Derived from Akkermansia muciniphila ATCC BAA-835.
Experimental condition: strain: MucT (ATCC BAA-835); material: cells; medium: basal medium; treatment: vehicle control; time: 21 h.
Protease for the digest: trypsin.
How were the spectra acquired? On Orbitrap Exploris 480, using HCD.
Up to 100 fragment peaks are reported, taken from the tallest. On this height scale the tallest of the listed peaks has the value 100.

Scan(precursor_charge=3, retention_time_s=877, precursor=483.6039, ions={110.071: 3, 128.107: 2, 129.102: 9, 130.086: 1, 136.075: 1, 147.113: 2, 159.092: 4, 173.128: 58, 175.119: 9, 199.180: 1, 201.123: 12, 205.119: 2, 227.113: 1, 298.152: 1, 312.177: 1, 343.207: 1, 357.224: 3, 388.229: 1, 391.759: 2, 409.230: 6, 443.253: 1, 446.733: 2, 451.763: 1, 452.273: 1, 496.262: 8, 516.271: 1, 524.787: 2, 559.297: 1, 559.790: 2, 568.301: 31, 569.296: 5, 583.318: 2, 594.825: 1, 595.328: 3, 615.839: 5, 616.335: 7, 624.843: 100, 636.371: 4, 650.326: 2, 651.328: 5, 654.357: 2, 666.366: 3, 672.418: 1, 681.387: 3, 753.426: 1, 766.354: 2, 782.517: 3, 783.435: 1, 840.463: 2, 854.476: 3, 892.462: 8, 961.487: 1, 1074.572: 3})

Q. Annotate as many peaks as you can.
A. 110.071 (immonium H), 173.128 (a2), 175.119 (y1), 201.123 (b2), 205.119 (y3^2), 312.177 (y2), 357.224 (internal-LSR), 409.230 (y3), 446.733 (y8^2), 496.262 (y4), 516.271 (y9-NH3^2), 524.787 (y9^2), 559.297 (y10-H2O^2), 559.790 (y10-NH3^2), 568.301 (y10^2), 595.328 (y5), 615.839 (y11-H2O^2), 616.335 (y11-NH3^2), 624.843 (y11^2), 666.366 (y6), 681.387 (y12^2), 783.435 (b7), 854.476 (b8), 892.462 (y8)

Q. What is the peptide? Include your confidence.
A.
1. SLLSRPEAVSPHR (confidence 99%)

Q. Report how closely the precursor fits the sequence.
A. The m/z calculates to 483.6038, so the error is +0.2 ppm.

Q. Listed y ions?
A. y1, y2, y3, y4, y5, y6, y8, y9, y10, y11 and y12.

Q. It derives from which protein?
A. oxoglutarate dehydrogenase (succinyl-transferring) (Amuc_1693, B2UM67), residues 766 to 778.

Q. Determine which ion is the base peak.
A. It is y11^2 at m/z 624.843: the last 11 residues (LSRPEAVSPHR), charge 2+.